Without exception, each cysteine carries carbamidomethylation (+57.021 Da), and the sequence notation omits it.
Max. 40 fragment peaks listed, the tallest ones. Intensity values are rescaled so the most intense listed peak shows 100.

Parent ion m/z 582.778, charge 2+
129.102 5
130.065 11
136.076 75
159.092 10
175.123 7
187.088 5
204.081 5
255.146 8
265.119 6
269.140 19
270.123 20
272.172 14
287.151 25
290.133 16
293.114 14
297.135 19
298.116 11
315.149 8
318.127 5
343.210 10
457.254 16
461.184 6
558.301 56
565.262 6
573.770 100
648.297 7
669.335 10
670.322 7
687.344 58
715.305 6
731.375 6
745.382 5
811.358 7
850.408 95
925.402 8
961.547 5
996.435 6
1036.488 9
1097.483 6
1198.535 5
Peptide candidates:
1) QWYETNAPR	near certain
Modifications: none; Molecular formula: C52H73N15O16; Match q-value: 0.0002; Taxon: Homo sapiens; Order not fixed by the main ion series: P8-R9
Matched peaks: {"136.076": "imm(Y)", "159.092": "imm(W)", "255.146": "y2-NH3", "265.119": "internal YE-CO", "272.172": "y2", "287.151": "a2", "293.114": "internal YE", "297.135": "b2-H2O", "298.116": "b2-NH3", "315.149": "b2", "343.210": "y3", "457.254": "y4", "461.184": "b3-NH3", "558.301": "y5", "573.770": "parent-H2O++", "669.335": "y6-H2O", "670.322": "y6-NH3", "687.344": "y6", "850.408": "y7", "1036.488": "y8"}
Probable co-eluting peptide: MWCATTANYDDDRK, charge 3, m/z 582.91; its peaks: b2 318.127, y5 648.297, y6 811.358, y7 925.402, y8 996.435, y9 1097.483, y10 1198.535

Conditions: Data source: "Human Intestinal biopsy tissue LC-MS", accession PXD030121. The sample analysed here came from Homo sapiens. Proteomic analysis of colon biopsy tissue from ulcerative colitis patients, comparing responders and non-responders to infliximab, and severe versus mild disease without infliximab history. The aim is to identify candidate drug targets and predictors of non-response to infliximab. Conditions of this sample: material: colon biopsy tissue; clinical group: severe ulcerative colitis; treatment: none (no infliximab history). Digestion of the proteins employed trypsin. Instrument: Orbitrap Exploris 480; fragmentation: HCD.